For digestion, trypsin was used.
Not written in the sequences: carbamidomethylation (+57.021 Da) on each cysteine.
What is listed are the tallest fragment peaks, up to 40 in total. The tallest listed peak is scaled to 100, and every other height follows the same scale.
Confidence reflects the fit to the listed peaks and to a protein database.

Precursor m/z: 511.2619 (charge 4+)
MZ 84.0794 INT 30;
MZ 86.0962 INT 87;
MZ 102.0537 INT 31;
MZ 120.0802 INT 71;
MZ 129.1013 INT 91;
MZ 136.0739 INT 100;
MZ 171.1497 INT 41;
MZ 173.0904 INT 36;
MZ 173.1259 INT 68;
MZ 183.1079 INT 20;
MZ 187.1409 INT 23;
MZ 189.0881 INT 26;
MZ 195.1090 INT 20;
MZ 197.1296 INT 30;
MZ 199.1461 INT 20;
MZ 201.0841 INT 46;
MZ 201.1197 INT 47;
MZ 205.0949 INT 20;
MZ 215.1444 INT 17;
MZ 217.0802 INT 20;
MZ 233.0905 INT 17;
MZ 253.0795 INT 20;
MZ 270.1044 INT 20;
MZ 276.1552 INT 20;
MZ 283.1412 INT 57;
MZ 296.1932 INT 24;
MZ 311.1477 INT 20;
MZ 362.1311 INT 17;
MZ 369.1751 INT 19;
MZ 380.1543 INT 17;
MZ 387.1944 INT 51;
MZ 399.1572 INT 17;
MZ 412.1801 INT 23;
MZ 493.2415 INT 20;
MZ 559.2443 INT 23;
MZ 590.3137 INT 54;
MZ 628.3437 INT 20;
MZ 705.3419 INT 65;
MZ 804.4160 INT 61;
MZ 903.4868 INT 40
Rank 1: AEFYSEVLTVVVDGKEEK
Match confidence: fairly high, 90%
Monoisotopic mass: 2041.0256 Da; Precursor mass error: -3.5 ppm; Matched intensity: 69%; Observed mass: 2041.018 Da; Order taken from the database: A1-E2, F3-V10, G14-E16, E17-K18
What each peak is:
84.0794  immonium K-NH3
86.0962  immonium L/I
102.0537  immonium E
120.0802  immonium F
129.1013  y_1-H2O+
136.0739  immonium Y
171.1497  internal VV-CO
173.0904  a_2+
173.1259  internal TV-CO
189.0881  internal SE-CO
199.1461  internal VV
201.0841  b_2+
201.1197  internal TV
217.0802  internal SE
276.1552  y_2+
387.1944  y_3-H2O+
590.3137  y_5+
705.3419  y_6+
804.4160  y_7+
903.4868  y_8+